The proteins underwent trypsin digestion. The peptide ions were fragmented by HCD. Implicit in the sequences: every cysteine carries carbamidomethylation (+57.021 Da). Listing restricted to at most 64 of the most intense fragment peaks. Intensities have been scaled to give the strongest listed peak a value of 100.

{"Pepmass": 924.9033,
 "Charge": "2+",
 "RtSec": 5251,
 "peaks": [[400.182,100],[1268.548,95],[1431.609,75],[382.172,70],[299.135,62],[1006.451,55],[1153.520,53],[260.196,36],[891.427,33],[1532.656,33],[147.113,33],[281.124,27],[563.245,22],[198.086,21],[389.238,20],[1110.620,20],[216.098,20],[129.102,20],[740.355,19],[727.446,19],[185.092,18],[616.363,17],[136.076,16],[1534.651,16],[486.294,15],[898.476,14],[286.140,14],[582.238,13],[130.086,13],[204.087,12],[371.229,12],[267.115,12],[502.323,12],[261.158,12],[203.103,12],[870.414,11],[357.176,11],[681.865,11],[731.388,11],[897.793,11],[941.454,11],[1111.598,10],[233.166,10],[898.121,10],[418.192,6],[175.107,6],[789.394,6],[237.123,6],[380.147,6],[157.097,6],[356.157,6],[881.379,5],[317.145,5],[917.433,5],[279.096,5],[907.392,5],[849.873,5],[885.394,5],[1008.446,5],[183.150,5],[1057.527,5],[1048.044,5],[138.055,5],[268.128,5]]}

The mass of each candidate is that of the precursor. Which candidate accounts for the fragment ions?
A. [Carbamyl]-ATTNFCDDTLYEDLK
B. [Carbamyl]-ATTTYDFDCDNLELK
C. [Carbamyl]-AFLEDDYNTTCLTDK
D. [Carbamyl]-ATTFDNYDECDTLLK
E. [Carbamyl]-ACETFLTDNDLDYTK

Choose B, [Carbamyl]-ATTTYDFDCDNLELK.

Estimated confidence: confident
Peak annotations: 147.11 [y1] | 260.20 [y2] | 389.24 [y3] | 502.32 [y4] | 616.36 [y5] | 731.39 [y6] | 891.43 [y7] | 1006.45 [y8] | 1153.52 [y9] | 1268.55 [y10] | 1431.61 [y11] | 1532.66 [y12] | 216.10 [b2] | 317.15 [b3] | 418.19 [b4] | 129.10 [y1-H2O] | 130.09 [y1-NH3] | 371.23 [y3-H2O] | 198.09 [b2-H2O] | 299.14 [b3-H2O] | 400.18 [b4-H2O] | 563.25 [b5-H2O] | 175.11 [int(TT-CO)] | 185.09 [int(TT-H2O)] | 203.10 [int(TT)] | 279.10 [int(YD)] | 357.18 [int(NLE)] | 380.15 [int(TYD)] | 136.08 [Imm-Y]